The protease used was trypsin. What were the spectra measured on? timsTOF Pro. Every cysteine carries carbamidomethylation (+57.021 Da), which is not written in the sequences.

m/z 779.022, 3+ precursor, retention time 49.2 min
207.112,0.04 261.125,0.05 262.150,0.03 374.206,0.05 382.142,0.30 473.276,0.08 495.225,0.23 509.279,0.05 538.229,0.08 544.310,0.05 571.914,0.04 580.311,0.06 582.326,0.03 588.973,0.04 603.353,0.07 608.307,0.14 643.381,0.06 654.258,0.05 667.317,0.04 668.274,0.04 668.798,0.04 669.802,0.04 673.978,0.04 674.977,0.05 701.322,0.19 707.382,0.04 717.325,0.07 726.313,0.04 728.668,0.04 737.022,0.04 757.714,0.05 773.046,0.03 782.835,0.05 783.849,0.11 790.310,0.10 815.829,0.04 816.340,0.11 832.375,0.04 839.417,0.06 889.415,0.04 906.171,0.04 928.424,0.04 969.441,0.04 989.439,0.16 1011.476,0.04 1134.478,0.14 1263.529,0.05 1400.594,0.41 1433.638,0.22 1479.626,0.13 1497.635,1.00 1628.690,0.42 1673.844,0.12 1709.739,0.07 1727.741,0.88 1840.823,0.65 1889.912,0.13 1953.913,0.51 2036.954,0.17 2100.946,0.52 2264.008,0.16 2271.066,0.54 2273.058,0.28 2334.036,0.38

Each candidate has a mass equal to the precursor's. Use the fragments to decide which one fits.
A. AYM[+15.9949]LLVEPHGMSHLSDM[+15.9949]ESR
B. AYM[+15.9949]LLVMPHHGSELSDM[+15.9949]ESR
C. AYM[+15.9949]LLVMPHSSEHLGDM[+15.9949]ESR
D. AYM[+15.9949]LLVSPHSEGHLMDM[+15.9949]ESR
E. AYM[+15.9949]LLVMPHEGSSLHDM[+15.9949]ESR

E, AYM[+15.9949]LLVMPHEGSSLHDM[+15.9949]ESR. A count of matched b and y ions gives 12 for A, 15 for B, 15 for C, 13 for D and 17 for E.

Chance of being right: 99%
Fragment annotation: 207.11 [a2] | 261.13 [int. M[+15.9949]L] | 262.15 [y2] | 382.14 [b3] | 473.28 [int. M[+15.9949]LLV] | 495.23 [b4] | 538.23 [y4] | 544.31 [b5-64] | 580.31 [a5] | 608.31 [b5] | 643.38 [b6-64] | 707.38 [b6] | 726.31 [y6-64] | 790.31 [y6] | 1134.48 [y10] | 1263.53 [y11] | 1400.59 [y12] | 1433.64 [y13-64] | 1479.63 [y13-18] | 1497.64 [y13] | 1628.69 [y14] | 1709.74 [y15-18] | 1727.74 [y15] | 1840.82 [y16] | 1889.91 [y17-64] | 1953.91 [y17] | 2036.95 [y18-64] | 2100.95 [y18] | 2264.01 [y19]